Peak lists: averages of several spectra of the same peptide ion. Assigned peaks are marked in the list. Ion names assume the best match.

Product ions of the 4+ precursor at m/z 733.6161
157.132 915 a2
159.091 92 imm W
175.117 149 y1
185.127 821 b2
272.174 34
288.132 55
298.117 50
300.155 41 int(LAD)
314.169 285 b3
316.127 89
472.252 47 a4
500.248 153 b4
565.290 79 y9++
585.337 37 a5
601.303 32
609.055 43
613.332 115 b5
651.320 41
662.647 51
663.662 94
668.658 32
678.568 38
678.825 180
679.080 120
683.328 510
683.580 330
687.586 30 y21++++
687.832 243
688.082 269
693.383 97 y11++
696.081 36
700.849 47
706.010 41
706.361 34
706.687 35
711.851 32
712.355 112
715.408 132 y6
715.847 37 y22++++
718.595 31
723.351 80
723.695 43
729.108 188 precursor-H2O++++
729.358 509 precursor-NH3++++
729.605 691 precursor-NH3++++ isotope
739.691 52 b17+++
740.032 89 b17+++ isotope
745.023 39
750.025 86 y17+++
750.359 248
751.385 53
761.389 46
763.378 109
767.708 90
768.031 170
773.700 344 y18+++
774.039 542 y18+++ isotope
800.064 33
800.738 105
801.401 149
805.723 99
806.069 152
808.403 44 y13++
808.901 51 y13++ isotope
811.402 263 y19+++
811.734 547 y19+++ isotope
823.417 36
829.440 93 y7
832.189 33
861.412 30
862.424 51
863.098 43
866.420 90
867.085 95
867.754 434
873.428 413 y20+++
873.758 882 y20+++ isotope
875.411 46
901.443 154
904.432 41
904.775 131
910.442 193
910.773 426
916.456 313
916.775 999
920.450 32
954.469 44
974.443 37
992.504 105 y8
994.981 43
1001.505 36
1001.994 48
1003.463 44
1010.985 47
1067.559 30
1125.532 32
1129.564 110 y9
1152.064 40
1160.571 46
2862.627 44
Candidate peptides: {"ALEWLADIW(+15.99)W(+15.99)DDKKHYNPSLKDR": "50%", "ALEW(+15.99)LADIW(+15.99)WDDKKHYNPSLKDR": "45%"}

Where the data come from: MS/MS fragmentation: HCD.